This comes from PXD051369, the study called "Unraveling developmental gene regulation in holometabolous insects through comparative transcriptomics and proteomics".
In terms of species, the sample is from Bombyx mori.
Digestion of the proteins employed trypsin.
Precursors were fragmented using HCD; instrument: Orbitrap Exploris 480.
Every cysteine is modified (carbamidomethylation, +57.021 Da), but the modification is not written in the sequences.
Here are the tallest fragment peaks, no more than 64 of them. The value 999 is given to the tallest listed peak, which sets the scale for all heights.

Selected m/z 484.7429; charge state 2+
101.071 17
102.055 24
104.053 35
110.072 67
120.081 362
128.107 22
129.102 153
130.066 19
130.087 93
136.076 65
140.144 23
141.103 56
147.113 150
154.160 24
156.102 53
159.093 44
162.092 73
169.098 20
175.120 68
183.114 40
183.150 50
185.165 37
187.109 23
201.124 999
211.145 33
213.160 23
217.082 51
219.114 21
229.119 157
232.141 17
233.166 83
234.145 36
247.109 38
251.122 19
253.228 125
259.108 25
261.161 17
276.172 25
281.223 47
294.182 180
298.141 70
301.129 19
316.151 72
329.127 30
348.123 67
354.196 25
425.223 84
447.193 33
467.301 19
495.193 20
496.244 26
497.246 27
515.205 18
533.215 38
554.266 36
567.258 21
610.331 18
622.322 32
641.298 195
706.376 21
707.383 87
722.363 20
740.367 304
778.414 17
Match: DIVSEMFK, probability 0.99
Theoretical neutral mass: 967.4685 Da; Precursor mass error: +2.9 ppm; Intensity explained: 69%; Bonds covered: 6 of 7; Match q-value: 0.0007; Observed mass: 967.471 Da
Interpreted peaks:
mz,ion
102.055,imm. E
104.053,imm. M
120.081,imm. F
129.102,y1-H2O
130.087,y1-NH3
147.113,y1
169.098,VS-H2O internal
185.165,IV-CO internal
187.109,VS internal
201.124,a2
213.160,IV internal
217.082,SE internal
229.119,b2
276.172,y2-H2O
294.182,y2
298.141,VSE-H2O internal
316.151,VSE internal
348.123,SEM internal
425.223,y3
447.193,VSEM internal
495.193,SEMF internal
554.266,y4
641.298,y5
722.363,y6-H2O
740.367,y6